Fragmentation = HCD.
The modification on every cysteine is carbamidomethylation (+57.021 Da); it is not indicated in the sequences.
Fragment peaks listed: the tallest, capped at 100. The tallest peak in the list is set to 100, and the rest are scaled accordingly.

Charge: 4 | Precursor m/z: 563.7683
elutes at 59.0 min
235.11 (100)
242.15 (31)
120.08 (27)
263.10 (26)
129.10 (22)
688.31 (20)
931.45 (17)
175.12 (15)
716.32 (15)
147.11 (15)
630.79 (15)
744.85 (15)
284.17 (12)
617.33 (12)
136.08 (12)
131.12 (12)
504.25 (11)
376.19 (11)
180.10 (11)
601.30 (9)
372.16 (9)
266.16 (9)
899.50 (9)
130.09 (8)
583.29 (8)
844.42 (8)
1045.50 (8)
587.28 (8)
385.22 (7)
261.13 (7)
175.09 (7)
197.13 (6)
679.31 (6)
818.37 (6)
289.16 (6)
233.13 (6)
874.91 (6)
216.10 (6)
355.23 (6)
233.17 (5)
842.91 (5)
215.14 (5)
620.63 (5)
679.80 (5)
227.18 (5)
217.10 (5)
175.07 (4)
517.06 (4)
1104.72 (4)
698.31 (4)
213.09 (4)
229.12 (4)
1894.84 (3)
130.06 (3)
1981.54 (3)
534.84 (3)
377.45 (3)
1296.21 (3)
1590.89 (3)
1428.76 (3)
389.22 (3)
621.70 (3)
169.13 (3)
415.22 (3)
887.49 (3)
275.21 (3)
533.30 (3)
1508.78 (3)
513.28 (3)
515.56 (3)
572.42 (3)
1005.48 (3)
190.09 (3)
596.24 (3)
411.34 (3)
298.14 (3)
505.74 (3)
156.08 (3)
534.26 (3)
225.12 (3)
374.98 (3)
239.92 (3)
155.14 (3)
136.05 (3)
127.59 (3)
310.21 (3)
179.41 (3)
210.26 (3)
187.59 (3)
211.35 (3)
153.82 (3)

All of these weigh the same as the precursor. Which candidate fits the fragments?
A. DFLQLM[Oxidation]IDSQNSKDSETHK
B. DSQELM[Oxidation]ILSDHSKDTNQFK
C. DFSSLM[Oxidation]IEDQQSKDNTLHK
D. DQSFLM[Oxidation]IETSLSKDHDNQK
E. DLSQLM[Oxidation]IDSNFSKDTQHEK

Pick A, DFLQLM[Oxidation]IDSQNSKDSETHK.

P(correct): 0.99
Matched peaks: imm. F (120.08), y1-H2O (129.10), y1-NH3 (130.09), y1 (147.11), SQ internal (216.10), ID internal (229.12), LM[Oxidation]-CO internal (233.13), a2 (235.11), LQ internal (242.15), LM[Oxidation] internal (261.13), b2 (263.10), y2-H2O (266.16), y2 (284.17), LQL internal (355.23), b3 (376.19), y3 (385.22), FLQ internal (389.22), b4 (504.25), y5-H2O (583.29), y10++ (587.28), y5 (601.30), b5 (617.33), y11++ (630.79), y12-H2O++ (679.31), y12-NH3++ (679.80), y12++ (688.31), y6-H2O (698.31), y6 (716.32), y13++ (744.85), y14++ (818.37), y15-CH4SO++ (842.91), y7 (844.42), y15++ (874.91), y8 (931.45), y9 (1045.50)